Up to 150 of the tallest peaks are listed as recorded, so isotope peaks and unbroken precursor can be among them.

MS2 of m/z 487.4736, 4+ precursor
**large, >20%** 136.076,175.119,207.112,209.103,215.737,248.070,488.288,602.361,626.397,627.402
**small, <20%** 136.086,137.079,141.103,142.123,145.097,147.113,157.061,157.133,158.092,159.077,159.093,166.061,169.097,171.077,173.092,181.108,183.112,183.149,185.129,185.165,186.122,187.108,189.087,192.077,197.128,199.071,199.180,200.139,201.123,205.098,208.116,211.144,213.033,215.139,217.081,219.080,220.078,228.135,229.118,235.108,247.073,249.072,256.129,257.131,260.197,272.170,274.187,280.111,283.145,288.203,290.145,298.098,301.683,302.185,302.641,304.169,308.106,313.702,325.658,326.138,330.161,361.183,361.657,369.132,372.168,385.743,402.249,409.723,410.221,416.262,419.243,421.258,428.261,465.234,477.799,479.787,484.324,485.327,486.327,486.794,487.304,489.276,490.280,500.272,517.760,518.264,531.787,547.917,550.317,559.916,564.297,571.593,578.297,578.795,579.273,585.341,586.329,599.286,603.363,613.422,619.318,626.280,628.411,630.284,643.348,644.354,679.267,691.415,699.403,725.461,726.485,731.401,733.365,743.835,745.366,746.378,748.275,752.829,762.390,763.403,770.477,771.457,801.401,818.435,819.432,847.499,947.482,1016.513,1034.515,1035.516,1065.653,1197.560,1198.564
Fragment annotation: {"136.076": "imm(Y)", "137.079": "imm(Y) isotope", "158.092": "y1-NH3", "175.119": "y1", "207.112": "a2", "208.116": "a2 isotope", "235.108": "b2", "290.145": "y2", "301.683": "y5²⁺", "302.185": "y5²⁺ isotope", "361.183": "y3", "369.132": "AHC[+57.0215] internal", "372.168": "YAH internal", "409.723": "y7²⁺", "410.221": "y7²⁺ isotope", "465.234": "y8-H2O²⁺", "489.276": "y4", "490.280": "y4 isotope", "517.760": "y9²⁺", "518.264": "y9²⁺ isotope", "547.917": "y13³⁺", "571.593": "y14³⁺", "585.341": "y5-NH3", "599.286": "y10²⁺", "602.361": "y5", "603.363": "y5 isotope", "731.401": "y6", "743.835": "y12-H2O²⁺", "752.829": "y12²⁺", "801.401": "y7-NH3", "818.435": "y7", "819.432": "y7 isotope", "947.482": "y8", "1016.513": "y9-H2O", "1034.515": "y9", "1035.516": "y9 isotope", "1197.560": "y10", "1198.564": "y10 isotope"}
Matches:
  AYAHC[+57.0215]FYSESELKADR (prob. 0.99)
Modified residues: carbamidomethylation on C5
Formula: C85H123N23O28S
Monoisotopic mass: 1945.8629 Da
Matched intensity: 34%
Backbone bonds with an ion: 13 of 15
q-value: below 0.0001
Protein match: BRO1 domain containing protein BROX (EmuJ_000524700, A0A068Y483)
Position in protein: 290-305
Precursor neutral mass: 1945.865 Da

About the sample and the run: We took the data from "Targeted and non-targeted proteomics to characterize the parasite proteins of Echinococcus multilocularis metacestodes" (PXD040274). organism=Echinococcus multilocularis. Sample conditions: material: metacestode vesicle tissue; method: nanoLC C18, Q Exactive, data-dependent label-free. The proteins had been digested by trypsin. MS2 fragmentation method: HCD.